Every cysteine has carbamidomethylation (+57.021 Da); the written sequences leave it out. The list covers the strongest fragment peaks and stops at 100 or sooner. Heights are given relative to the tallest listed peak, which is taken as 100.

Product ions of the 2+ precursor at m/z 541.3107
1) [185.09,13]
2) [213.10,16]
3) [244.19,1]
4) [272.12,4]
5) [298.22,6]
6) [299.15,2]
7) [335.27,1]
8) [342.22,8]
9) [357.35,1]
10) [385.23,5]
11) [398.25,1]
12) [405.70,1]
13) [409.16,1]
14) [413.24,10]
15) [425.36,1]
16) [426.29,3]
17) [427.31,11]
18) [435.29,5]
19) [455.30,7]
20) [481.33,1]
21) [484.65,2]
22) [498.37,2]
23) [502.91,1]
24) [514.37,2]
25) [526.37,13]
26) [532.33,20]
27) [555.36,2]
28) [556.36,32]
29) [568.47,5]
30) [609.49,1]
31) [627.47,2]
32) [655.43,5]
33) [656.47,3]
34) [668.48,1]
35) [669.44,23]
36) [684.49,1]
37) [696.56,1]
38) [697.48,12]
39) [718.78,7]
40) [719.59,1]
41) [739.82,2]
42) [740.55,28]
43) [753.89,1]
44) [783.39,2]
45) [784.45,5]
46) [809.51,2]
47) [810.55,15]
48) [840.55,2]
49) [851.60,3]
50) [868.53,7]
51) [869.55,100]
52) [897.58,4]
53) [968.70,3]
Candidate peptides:
1. IVEALEELR[+10.0083] | high, 99%
Molecular formula: C41[13C]6H82N8[15N]4O16
Error: +1.3 ppm
Bond coverage: 8 of 8
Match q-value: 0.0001
Protein: D-alanyl carrier protein (dltC, A6QFE5)
Location: 70-78
Organism: Staphylococcus aureus
Neutral mass: 1080.607 Da
Assignments: 185.09 y1 | 213.10 b2 | 298.22 y2 | 342.22 b3 | 385.23 a4 | 413.24 b4 | 426.29 y7-H2O^2 | 427.31 y3 | 435.29 y7^2 | 498.37 a5 | 526.37 b5 | 532.33 parent-H2O^2 | 556.36 y4 | 627.47 a6 | 655.43 b6 | 656.47 b6+i | 669.44 y5 | 740.55 y6 | 784.45 b7 | 851.60 y7-H2O | 869.55 y7 | 897.58 b8 | 968.70 y8

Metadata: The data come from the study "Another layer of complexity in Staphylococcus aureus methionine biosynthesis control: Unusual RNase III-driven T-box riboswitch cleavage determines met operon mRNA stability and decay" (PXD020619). Biological source: Staphylococcus aureus subsp. aureus str. Newman. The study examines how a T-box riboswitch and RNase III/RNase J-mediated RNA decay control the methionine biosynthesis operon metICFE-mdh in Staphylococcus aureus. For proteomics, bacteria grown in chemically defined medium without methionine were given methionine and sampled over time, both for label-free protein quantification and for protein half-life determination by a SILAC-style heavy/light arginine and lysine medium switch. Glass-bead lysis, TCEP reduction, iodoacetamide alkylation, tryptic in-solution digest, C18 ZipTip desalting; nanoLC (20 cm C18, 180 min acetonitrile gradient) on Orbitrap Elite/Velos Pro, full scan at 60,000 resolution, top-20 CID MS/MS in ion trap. Digestion enzyme: trypsin. Fragmentation: CID. Fragment masses are of low resolution, good to about 0.5 m/z.